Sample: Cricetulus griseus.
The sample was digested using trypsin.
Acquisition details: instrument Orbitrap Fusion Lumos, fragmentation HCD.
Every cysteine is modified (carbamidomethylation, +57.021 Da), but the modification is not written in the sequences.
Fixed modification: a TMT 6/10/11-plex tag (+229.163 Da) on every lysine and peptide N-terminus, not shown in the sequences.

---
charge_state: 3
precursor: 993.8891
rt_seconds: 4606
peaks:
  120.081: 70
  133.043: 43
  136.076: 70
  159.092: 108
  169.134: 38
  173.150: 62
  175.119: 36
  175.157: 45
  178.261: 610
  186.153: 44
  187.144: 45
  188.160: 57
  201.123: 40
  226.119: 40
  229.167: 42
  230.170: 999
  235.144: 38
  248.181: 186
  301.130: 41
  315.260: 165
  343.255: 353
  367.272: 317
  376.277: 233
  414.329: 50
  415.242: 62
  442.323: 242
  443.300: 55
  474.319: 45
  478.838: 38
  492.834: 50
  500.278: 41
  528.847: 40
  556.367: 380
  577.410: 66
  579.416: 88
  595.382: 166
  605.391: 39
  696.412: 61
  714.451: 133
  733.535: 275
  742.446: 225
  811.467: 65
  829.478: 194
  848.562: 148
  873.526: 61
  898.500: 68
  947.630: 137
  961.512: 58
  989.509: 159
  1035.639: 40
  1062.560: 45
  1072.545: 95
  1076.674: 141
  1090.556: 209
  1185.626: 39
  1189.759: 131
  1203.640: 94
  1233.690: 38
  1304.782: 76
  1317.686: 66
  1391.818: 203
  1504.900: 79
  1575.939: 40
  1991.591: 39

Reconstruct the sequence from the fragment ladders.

Precursor (3+) at m/z 993.8891: neutral mass 2978.645 Da.

y ions: C-terminus first, starting mass water plus a proton (19.018):
y1 376.277: +357.259 = K(+229.16)
y2 733.535: +357.258 = K(+229.16)
y3 848.562: +115.027 = D
y4 947.630: +99.068 = V
y5 1076.674: +129.044 = E
y6 1189.759: +113.085 = L/I
y7 1304.782: +115.023 = D
y8 1391.818: +87.036 = S
y9 1504.900: +113.082 = L/I
y10 1575.939: +71.039 = A
MH+ minus the last y ion: 1403.71 = a gap of unknown composition

b series, N-terminal end first, starting from the mass of a proton (1.007):
b1 343.255: +342.248 = L/I with the terminal +229.16
b2 442.323: +99.068 = V
b3 556.367: +114.044 = N
b4 742.446: +186.079 = W
b5 829.478: +87.032 = S
b6 989.509: +160.031 = C(+57.02)
b7 1090.556: +101.047 = T
b8 1203.640: +113.084 = L/I
b9 1317.686: +114.046 = N

From b 1317.686, y 1575.939 and the neutral mass: 87.04 = S

The match is the peptide LVNWSCTLNSAISDIEVDKK. Its calculated mass is 2978.636 Da. The masses do not tell L from I, so that choice is not read from the ladders.

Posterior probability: 99%
Labelled peaks:
  133.04 C(cam) immonium
  159.09 W immonium
  201.12 int. IS
  230.17 tag ion
  301.13 int. NW
  315.26 a1
  343.26 b1
  367.27 y2^2
  376.28 y1
  414.33 a2
  442.32 b2
  474.32 y4^2
  556.37 b3
  595.38 y6^2
  696.41 y8^2
  714.45 a4
  733.54 y2
  742.45 b4
  811.47 b5-H2O
  829.48 b5
  848.56 y3
  947.63 y4
  961.51 a6
  989.51 b6
  1062.56 a7
  1072.55 b7-H2O
  1076.67 y5
  1090.56 b7
  1185.63 b8-H2O
  1189.76 y6
  1203.64 b8
  1304.78 y7
  1317.69 b9
  1391.82 y8
  1504.90 y9
  1575.94 y10